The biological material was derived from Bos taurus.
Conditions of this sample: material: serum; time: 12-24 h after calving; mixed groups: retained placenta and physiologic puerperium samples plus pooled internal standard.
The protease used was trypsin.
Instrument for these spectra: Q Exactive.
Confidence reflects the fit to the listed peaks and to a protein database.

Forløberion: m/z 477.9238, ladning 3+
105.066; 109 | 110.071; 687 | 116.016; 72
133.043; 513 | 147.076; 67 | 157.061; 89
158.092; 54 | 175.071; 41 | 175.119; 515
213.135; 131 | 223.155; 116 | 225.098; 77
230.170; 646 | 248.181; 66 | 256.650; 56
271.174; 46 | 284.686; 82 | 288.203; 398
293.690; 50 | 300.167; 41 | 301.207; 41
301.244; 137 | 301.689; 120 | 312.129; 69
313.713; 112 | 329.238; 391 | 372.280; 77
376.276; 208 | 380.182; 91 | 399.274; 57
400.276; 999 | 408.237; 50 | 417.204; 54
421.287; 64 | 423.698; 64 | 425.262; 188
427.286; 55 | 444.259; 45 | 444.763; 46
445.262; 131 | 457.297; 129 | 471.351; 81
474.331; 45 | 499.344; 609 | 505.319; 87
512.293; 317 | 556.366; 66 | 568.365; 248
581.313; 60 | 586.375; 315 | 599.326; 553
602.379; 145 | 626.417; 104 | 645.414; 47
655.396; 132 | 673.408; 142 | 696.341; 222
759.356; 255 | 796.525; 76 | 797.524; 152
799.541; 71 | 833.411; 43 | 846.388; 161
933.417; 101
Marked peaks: {"175.12": "y1", "288.20": "y2", "425.26": "y3", "213.14": "y3++", "512.29": "y4", "256.65": "y4++", "599.33": "y5", "300.17": "y5++", "759.36": "y6", "380.18": "y6++", "846.39": "y7", "423.70": "y7++", "933.42": "y8", "329.24": "b1", "400.28": "b2", "499.34": "b3", "586.38": "b4", "673.41": "b5", "158.09": "y1-NH3", "271.17": "y2-NH3", "408.24": "y3-NH3", "581.31": "y5-H2O", "568.37": "b4-H2O", "655.40": "b5-H2O", "301.24": "a1", "372.28": "a2", "471.35": "a3", "645.41": "a5", "147.08": "SS-CO internal", "157.06": "SS-H2O internal", "175.07": "SS internal", "225.10": "SH internal", "312.13": "SSH internal", "110.07": "H immonium", "133.04": "C(cam) immonium", "230.17": "whole tag"}
Interpretation: (tmt)-VAVSSC(cam)SSHIR (0.99)
Chemical formula: C56[13C]4H103N18[15N]O19S
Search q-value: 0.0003
Taxon: Bos taurus